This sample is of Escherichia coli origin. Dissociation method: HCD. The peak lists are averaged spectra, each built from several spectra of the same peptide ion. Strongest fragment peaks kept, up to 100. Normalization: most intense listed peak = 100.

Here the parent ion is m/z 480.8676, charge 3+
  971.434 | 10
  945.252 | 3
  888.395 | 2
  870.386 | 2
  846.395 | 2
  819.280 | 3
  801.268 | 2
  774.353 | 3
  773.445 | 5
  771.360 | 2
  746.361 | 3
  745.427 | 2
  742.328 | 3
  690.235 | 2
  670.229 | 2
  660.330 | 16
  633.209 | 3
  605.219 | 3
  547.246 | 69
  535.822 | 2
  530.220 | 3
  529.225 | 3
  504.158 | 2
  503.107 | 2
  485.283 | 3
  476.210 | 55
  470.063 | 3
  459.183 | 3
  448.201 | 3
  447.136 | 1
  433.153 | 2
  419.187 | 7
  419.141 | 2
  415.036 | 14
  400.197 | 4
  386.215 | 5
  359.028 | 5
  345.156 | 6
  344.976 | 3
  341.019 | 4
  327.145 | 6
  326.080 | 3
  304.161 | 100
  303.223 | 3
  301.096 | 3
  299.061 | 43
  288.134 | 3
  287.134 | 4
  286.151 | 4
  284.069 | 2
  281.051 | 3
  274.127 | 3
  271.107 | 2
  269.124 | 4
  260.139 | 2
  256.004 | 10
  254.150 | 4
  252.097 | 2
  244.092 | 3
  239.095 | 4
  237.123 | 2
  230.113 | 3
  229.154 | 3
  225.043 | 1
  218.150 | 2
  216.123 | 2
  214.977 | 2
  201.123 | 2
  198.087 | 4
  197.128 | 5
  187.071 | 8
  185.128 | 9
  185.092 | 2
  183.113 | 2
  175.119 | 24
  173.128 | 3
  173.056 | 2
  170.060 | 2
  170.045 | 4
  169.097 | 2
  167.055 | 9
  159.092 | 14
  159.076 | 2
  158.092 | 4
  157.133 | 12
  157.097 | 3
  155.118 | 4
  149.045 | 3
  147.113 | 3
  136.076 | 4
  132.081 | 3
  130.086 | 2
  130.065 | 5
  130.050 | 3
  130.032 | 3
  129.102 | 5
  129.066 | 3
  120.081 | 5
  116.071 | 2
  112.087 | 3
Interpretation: WTGM[Oxidation]CGELAGDER, near certain
Elemental formula: C58H89N17O22S2; Backbone bonds with an ion: 9 of 12; Taxon: Escherichia coli
Assigned peaks:
| m/z | ion |
|---|---|
| 112.09 | R-NH3 immonium |
| 129.07 | int. AG |
| 157.13 | int. LA-CO |
| 158.09 | y(1)-NH3 |
| 159.08 | int. TG |
| 159.09 | W immonium |
| 173.06 | int. GD |
| 175.12 | y(1) |
| 185.13 | int. LA |
| 187.07 | int. GE |
| 244.09 | int. AGD |
| 260.14 | a(2) |
| 274.13 | y(5)²⁺ |
| 286.15 | y(2)-H2O |
| 287.13 | y(2)-NH3 |
| 288.13 | b(2) |
| 304.16 | y(2) |
| 327.15 | b(3)-H2O |
| 345.16 | b(3) |
| 419.19 | y(3) |
| 459.18 | y(4)-NH3 |
| 476.21 | y(4) |
| 530.22 | y(5)-NH3 |
| 547.25 | y(5) |
| 660.33 | y(6) |
| 771.36 | y(7)-H2O |
| 846.40 | y(8) |